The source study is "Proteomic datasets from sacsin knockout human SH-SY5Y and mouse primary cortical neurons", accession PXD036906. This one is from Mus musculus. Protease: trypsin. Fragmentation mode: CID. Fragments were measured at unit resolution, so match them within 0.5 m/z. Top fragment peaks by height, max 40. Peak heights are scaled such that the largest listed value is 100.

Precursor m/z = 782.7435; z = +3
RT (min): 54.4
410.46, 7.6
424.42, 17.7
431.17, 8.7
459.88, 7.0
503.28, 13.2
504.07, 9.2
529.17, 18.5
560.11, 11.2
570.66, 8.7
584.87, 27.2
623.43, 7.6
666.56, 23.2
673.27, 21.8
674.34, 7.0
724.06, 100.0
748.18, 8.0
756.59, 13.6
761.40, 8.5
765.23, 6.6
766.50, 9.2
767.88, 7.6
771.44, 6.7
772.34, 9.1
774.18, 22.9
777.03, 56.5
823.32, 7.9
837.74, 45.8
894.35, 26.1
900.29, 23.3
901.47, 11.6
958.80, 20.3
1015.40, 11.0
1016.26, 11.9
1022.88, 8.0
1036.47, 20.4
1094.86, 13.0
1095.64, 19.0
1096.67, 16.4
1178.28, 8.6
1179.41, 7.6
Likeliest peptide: [TMT6plex]-K[TMT6plex]MEASYYDNIIEQQR, 0.99
Calculated monoisotopic mass: 2345.2091 Da
Precursor error: -0.2 ppm
Share of listed intensity explained: 66%
Bond coverage: 10 of 14
Observed mass: 2345.209 Da
Order taken from the database: K1-E3, N9-I10, Q14-R15
Annotated peaks:
- y3, 431.17
- y4, 560.11
- y5, 673.27
- y7, 900.29
- y8, 1015.40
- y9, 1178.28
- b3^2+, 424.42
- b4^2+, 459.88
- b5^2+, 503.28
- b6^2+, 584.87
- b7^2+, 666.56
- b8^2+, 724.06
- b10^2+, 837.74
- b11^2+, 894.35
- b12^2+, 958.80
- b13^2+, 1022.88
- precursor-H2O^3+, 777.03
- y5 13C, 674.34
- y7 13C, 901.47
- y9 13C, 1179.41